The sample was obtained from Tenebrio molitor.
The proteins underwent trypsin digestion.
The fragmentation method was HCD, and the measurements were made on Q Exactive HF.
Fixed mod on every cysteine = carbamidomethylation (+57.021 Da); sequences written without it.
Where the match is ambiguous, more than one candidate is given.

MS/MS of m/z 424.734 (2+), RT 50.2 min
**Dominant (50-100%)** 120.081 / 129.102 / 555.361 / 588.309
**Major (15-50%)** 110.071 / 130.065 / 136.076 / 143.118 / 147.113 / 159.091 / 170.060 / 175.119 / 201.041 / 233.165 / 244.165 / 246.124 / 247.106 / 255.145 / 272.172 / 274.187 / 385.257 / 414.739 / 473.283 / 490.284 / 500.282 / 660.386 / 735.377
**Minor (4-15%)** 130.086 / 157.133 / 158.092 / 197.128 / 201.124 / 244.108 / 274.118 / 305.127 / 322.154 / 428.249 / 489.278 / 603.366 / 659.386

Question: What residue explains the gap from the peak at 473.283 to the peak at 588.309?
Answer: The distance between the peaks is 115.026, which fits the residue mass of aspartate (D), 115.027.

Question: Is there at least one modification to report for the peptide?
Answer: None.

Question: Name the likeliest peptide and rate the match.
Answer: LFDAINR
Match confidence: confident, 98%
Lower-ranked matches: none found

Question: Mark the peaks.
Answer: 175.119 [y1], 473.283 [y4], 588.309 [y5], 735.377 [y6], 158.092 [y1-NH3], 233.165 [a2], 120.081 [F immonium]

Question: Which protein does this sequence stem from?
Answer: Luciferin 4-monooxygenase (GEV33_008023, A0A8J6HIL4), residues 473 to 479.

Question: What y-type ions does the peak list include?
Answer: y1, y4, y5 and y6.

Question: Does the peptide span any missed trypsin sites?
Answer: No missed cleavages.

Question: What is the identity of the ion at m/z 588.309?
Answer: m/z 588.309 is identified as y5, representing the last 5 residues (DAINR), charge 1+.